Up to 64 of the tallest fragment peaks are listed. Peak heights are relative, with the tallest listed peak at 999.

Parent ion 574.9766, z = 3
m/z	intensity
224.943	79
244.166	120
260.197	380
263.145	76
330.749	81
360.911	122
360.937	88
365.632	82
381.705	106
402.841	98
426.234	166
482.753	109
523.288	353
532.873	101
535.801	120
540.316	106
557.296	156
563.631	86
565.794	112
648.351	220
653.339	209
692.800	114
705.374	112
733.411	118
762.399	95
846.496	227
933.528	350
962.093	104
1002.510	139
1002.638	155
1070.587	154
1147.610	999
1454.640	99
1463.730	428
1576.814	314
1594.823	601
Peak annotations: {"260.20": "y2", "263.15": "b5^2", "535.80": "y9^2", "648.35": "y11^2", "653.34": "b6", "705.37": "y12^2", "733.41": "y6", "762.40": "y13^2", "846.50": "y7", "933.53": "y8", "1070.59": "y9", "1463.73": "b13", "1576.81": "b14", "1594.82": "y14"}
Sequence: KANNPQHSITKDEIK, 99%
Modifications: none
Molecular formula: C73H123N23O25
Mass error: +1.1 ppm
Explained intensity: 49%
Protein's organism: Saccharomyces cerevisiae
Neutral mass: 1721.908 Da
Residues the ladder does not order: T10-E13

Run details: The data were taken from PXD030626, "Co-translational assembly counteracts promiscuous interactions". Sampled organism(s): Saccharomyces cerevisiae. Recorded for this sample: material: affinity pull-down eluate. The proteins had been digested by trypsin. The mass spectrometer used for acquisition was Orbitrap Fusion Lumos. Note that fragments of known charge are reported as if singly charged.